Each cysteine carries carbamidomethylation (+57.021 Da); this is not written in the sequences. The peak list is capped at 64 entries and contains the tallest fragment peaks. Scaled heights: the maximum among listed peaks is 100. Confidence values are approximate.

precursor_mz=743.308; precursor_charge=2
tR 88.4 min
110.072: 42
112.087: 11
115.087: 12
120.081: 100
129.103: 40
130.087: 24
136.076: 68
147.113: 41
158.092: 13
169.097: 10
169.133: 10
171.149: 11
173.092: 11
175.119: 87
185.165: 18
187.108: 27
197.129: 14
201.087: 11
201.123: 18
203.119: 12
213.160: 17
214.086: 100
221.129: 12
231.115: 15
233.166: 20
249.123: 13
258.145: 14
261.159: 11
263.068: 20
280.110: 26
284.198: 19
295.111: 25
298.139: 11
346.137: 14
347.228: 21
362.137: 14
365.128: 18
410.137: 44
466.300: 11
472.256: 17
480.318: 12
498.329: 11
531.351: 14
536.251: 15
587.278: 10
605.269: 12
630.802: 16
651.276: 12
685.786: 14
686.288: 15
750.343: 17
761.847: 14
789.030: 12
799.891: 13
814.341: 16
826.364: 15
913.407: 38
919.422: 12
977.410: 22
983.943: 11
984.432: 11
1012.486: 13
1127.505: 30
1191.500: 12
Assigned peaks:
y1 175.12
y4 536.25
y5 651.28
y6 814.34
y7 977.41
y9 1191.50
b2 295.11
b3 410.14
y1-NH3 158.09
y4-CH4SO 472.26
y5-CH4SO 587.28
y6-CH4SO 750.34
y7-CH4SO 913.41
y9-CH4SO 1127.51
b2-CH4SO 231.12
int M[+15.9949]DV 362.14
immonium R-NH3 112.09
immonium F 120.08
immonium Y 136.08
Top hit: FM[+15.9949]DVYYDVM[+15.9949]DR [0.99]
Molecular formula: C65H92N14O22S2; Calculated monoisotopic mass: 1484.5952 Da; Bonds covered: 7 of 10; Protein: NTF2-related export protein (nxt-1, Q9U757); Position in protein: 23-33; Stretches of unproven order: F1-M2, V8-D10

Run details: The study's record names Caenorhabditis elegans and Homo sapiens. Protease for the digest: trypsin. MS/MS on Q Exactive HF, fragmentation by HCD.